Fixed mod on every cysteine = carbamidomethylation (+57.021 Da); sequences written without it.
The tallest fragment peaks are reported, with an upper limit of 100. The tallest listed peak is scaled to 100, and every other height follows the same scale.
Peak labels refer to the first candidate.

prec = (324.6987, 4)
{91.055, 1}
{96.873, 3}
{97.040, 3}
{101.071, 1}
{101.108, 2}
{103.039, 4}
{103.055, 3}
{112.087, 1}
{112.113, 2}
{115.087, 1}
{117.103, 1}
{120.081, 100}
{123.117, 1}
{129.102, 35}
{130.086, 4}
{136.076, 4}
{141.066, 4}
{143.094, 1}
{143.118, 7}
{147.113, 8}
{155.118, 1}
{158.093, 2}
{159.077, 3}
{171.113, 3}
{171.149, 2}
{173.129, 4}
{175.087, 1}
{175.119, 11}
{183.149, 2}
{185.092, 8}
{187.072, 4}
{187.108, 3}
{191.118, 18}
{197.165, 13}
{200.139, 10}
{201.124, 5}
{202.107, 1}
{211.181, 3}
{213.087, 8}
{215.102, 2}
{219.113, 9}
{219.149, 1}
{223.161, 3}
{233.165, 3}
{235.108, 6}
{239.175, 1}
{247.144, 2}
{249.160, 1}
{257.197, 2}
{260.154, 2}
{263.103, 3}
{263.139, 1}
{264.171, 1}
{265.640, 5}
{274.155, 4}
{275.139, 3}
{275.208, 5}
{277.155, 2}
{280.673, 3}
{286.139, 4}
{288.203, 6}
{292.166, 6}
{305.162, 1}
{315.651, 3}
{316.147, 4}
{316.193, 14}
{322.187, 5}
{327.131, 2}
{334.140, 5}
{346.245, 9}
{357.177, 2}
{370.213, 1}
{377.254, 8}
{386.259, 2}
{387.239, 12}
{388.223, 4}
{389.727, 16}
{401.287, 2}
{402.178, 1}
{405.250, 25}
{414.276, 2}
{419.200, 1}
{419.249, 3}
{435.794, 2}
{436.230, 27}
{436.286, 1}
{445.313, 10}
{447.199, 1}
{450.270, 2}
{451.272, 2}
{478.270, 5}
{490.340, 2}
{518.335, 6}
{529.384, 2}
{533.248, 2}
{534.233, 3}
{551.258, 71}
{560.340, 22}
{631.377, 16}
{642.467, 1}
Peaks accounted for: {"y1+ +K": 147.113, "y2+ +K": 275.208, "y3+ +A": 346.245, "y4+ +V": 445.313, "y4++": 223.161, "y5+ +D": 560.340, "y5++": 280.673, "y6+ +A": 631.377, "y6++": 316.193, "y7++ +F": 389.727, "y7+++": 260.154, "b2+ +KY": 292.166, "b3+ +L": 405.250, "b4+ +L": 518.335, "y1-H2O+": 129.102, "y1-NH3+": 130.086, "y2-H2O+": 257.197, "b2-H2O+": 274.155, "b2-NH3+": 275.139, "b3-H2O+": 387.239, "b3-NH3+": 388.223, "a1+": 101.108, "a2+": 264.171, "a3+": 377.254, "a4+": 490.340, "int. VA-CO": 143.118, "int. AD-CO": 159.077, "int. VA": 171.113, "int. AD": 187.072, "int. DV-CO": 187.108, "int. FA-CO": 191.118, "int. AK": 200.139, "int. DV": 215.102, "int. FA": 219.113, "int. YL-CO": 249.160, "int. YL": 277.155, "int. ADV": 286.139, "int. FAD": 334.140, "int. ADVA": 357.177, "immonium F": 120.081, "immonium Y": 136.076}
Top candidate: KYLLFADVAKK
Assignment confidence: 99%
Other possibilities: none found
Formula: C63H102N14O15
Calculated mass: 1294.7649 Da
Mass error: +0.6 ppm
Intensity explained: 60%
Bond coverage: 9 of 10
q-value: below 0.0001
Observed mass: 1294.766 Da

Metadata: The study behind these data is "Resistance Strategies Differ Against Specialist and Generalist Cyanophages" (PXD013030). Sample details: organism: Synechococcus; treatment: cyanophage infection. The protease here was trypsin. Note that the data were acquired on Q Exactive with HCD fragmentation.